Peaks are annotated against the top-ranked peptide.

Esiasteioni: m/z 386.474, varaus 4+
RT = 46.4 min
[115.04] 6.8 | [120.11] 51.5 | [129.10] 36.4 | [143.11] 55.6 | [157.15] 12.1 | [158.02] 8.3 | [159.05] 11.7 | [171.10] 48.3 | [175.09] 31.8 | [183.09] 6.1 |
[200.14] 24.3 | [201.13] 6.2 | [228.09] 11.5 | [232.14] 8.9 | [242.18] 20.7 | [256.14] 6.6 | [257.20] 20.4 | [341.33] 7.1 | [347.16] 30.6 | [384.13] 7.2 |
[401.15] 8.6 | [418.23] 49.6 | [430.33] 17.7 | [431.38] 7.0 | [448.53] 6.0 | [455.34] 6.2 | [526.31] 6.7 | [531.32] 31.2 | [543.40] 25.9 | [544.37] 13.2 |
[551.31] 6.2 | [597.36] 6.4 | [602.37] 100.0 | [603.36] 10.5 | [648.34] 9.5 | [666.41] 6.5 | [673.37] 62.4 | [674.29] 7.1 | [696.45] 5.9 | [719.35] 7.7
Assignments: 175.09: y(1) +R; 347.16: y(3) +GD; 551.31: y(5) +GF; 648.34: y(6) +P; 719.35: y(7) +A; 115.04: b(2) +GG; 228.09: b(3) +L; 455.34: b(5) +KV; 526.31: b(6) +A; 597.36: b(7) +A; 696.45: b(8) +V; 448.53: b(10)^2 +KA; 157.15: y(1)-18; 200.14: a(3); 120.11: imm F
ID: GGLKVAAVKAPGFGDR
Reliability: 99%
Not ruled out: none in contention
PTMs: none
Molecular formula: C69H115N21O19
Share of listed intensity explained: 28%
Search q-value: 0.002
Order not shown by the fragments: K4-V5, G12-F13, G14-D15

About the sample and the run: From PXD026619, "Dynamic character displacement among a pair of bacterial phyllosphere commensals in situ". Species listed for the study: Rhizobium sp. Leaf68 and Sphingomonas sp. Leaf257. Digest: trypsin. Measured on Orbitrap Fusion (HCD). MS2 resolution: low (0.5 m/z tolerance).